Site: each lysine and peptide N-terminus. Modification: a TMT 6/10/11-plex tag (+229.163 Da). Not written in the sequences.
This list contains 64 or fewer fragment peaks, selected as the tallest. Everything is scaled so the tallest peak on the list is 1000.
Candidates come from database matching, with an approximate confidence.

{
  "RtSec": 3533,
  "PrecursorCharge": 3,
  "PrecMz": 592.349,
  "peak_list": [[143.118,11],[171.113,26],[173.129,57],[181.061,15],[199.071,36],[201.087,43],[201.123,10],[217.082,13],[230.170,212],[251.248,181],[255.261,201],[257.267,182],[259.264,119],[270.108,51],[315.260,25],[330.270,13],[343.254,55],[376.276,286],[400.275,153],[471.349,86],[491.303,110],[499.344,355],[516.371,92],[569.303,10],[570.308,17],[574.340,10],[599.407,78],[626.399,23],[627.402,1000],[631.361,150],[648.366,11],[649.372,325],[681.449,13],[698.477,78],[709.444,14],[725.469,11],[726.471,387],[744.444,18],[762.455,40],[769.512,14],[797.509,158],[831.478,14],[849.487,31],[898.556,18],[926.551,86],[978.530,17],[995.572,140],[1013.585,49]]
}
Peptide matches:
1) LGVQVAESIGTDK 99%
Modifications: only the fixed ones
Formula: C72[13C]8H137N17[15N]2O25
Calculated mass: 1774.0242 Da
Bonds covered: 11 of 12
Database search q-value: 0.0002
Order not fixed by the main ion series: G10-T11
Identified fragments: y1 (376.276), y2 (491.303), y4 (649.372), y5 (762.455), y6 (849.487), y7 (978.530), b1 (343.254), b2 (400.275), b3 (499.344), b4 (627.402), b5 (726.471), b6 (797.509), b7 (926.551), b8 (1013.585), y3-H2O (574.340), y4-H2O (631.361), y5-H2O (744.444), y6-H2O (831.478), b5-NH3 (709.444), b8-H2O (995.572), a1 (315.260), a3 (471.349), a4 (599.407), a5 (698.477), a6 (769.512), a7 (898.556), internal VA-CO (143.118), internal VA (171.113), internal SI-CO (173.129), internal ES-H2O (199.071), internal AE (201.087), internal SI (201.123), internal ES (217.082), cleaved tag (230.170)

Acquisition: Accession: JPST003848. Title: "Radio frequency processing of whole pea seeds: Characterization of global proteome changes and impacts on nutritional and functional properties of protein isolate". Sample organism: Lathyrus oleraceus subsp. oleraceus. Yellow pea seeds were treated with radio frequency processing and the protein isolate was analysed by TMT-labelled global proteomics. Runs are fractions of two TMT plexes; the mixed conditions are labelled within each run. Conditions of this sample: material: seed protein isolate. The protease here was trypsin. These spectra were measured on Q Exactive.